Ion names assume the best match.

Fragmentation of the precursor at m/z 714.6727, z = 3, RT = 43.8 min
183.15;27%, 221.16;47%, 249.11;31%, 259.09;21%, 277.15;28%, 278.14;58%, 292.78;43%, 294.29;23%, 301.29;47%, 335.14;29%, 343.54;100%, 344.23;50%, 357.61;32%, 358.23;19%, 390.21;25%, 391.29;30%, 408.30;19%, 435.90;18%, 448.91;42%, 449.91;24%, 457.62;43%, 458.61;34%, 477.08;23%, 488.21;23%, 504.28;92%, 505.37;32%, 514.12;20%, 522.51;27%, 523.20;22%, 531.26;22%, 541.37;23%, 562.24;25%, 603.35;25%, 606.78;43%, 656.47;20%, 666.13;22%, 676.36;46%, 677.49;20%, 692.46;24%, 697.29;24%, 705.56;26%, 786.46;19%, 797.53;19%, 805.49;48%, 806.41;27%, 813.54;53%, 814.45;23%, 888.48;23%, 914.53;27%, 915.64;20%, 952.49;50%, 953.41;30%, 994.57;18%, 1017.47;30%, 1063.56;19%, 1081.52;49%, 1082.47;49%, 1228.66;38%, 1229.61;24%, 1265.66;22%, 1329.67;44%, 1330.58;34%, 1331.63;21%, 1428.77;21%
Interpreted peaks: 278.14 y2+, 391.29 y3+, 505.37 y4+, 562.24 y5+, 676.36 y6+, 805.49 y7+, 952.49 y8+, 1081.52 y9+, 541.37 y9++, 1228.66 y10+, 1329.67 y11+, 1428.77 y12+, 390.21 b3+, 504.28 b4+, 301.29 b5++, 357.61 b6++, 813.54 b7+, 914.53 b8+, 531.26 b9++, 1063.56 y9-H2O+, 656.47 y11-H2O++, 522.51 b9-H2O++, 677.49 y6+ 13C, 806.41 y7+ 13C, 814.45 b7+ 13C, 915.64 b8+ 13C, 953.41 y8+ 13C, 1229.61 y10+ 13C, 1330.58 y11+ 13C
Ranked matches: {"M[Oxidation]NKNPIVTFEM[Oxidation]ENGNIMK": "99%"}
Calculated mass: 2140.9955 Da | Backbone bonds with an ion: 14 of 17 | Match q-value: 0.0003 | Protein match: Peptidyl-prolyl cis-trans isomerase (Ccel_1402, B8I1F8) | Residues: 1-18 | Species: Ruminiclostridium cellulolyticum | Order not shown by the fragments: M1-K3, M17-K18

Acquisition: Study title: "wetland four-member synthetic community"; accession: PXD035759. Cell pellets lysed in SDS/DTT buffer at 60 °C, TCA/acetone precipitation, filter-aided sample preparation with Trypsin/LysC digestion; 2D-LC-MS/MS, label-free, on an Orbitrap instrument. Experimental condition: organism: Ruminiclostridium cellulolyticum + Desulfovibrio vulgaris + Methanospirillum hungatei + Methanosaeta concilii; strain: H10 + Hildenborough + JF-1 + GP6; material: cells (quad-culture cell pellet); medium: modified VM medium with 10 g/L cellulose. Proteolytic enzyme: trypsin. Instrument and fragmentation method: LTQ Orbitrap Elite, HCD. The fragment scans are low resolution (about ±0.5 m/z).